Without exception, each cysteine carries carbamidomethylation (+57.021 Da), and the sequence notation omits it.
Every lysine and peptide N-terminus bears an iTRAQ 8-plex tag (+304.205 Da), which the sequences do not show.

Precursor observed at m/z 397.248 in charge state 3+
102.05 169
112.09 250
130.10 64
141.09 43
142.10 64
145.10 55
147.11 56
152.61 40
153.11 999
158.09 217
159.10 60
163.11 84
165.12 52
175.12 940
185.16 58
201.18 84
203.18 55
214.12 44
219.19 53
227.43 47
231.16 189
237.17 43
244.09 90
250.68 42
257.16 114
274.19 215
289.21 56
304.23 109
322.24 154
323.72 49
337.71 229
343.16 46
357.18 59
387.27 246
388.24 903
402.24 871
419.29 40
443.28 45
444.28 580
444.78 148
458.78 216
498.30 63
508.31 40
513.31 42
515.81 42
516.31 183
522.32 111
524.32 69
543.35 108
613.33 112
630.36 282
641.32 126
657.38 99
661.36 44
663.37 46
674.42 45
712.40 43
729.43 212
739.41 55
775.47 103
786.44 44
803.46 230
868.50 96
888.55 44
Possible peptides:
- RVNELVR [very strong]
Mods: only the fixed ones; Elemental formula: C44[13C]7H92N17[15N]O14; Theoretical neutral mass: 1188.7246 Da; Explained intensity: 53%; Cleavages seen: 6 of 6; Protein match: Platelet-activating factor acetylhydrolase IB subunit alpha1 (PAFAH1B3, A0A452FAG7); Protein's organism: Capra hircus; Measured neutral mass: 1188.722 Da; Order not fixed by the main ion series: none
Identified fragments: 175.12 -> y1 | 274.19 -> y2 | 387.27 -> y3 | 516.31 -> y4 | 630.36 -> y5 | 729.43 -> y6 | 231.16 -> b1(2+) | 674.42 -> b3 | 337.71 -> b3(2+) | 803.46 -> b4 | 402.24 -> b4(2+) | 458.78 -> b5(2+) | 508.31 -> b6(2+) | 158.09 -> y1-NH3 | 257.16 -> y2-NH3 | 498.30 -> y4-H2O | 613.33 -> y5-NH3 | 712.40 -> y6-NH3 | 543.35 -> b2-NH3 | 786.44 -> b4-NH3 | 775.47 -> a4 | 214.12 -> int. VN | 244.09 -> int. NE | 343.16 -> int. VNE | 357.18 -> int. NEL | 102.05 -> Imm-E | 112.09 -> Imm-R-NH3

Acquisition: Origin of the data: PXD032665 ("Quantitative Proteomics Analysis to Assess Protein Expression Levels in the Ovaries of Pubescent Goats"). The biological material was derived from Capra hircus. Digest: trypsin. Recorded on Q Exactive HF.